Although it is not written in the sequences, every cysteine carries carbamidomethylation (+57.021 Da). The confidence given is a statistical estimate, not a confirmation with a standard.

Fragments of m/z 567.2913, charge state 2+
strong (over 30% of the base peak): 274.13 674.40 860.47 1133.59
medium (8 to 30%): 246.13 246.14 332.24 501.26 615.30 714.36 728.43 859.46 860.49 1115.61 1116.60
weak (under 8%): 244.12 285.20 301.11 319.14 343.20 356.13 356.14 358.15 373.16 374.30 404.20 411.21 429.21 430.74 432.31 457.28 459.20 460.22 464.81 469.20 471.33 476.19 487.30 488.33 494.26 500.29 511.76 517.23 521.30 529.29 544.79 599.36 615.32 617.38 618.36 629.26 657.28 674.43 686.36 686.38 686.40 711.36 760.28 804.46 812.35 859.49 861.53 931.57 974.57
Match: CLWGEGGKVK
P(correct): 0.90
Chemical formula: C50H80N14O14S
Calculated mass: 1132.5699 Da
Mass error: -1.6 ppm
Backbone bonds with an ion: 4 of 9
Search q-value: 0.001
Protein match: Defensin-like protein 196 (ATTI4, Q8RYE7)
Species: Arabidopsis thaliana
Observed mass: 1132.568 Da
Ion assignments: y5+ = 488.33, y6+ = 617.38, y7+ = 674.40, y8+ = 860.47, y8++ = 430.74, b2+ = 274.13, b4+ = 517.23, y6-H2O+ = 599.36, a2+ = 246.13, precursor+ = 1133.59, internal GKV = 285.20, internal WGE = 373.16

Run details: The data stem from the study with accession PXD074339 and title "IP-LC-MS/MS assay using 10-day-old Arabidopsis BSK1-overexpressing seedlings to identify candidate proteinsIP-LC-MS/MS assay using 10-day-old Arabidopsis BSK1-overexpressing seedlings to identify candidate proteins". In terms of species, the sample is from Arabidopsis thaliana. Experimental condition: material: seedlings; time: 10 days; extract: anti-GFP immunoprecipitation. The peptides come from proteins digested with trypsin. The instrument was timsTOF Pro, and the fragmentation method was CID.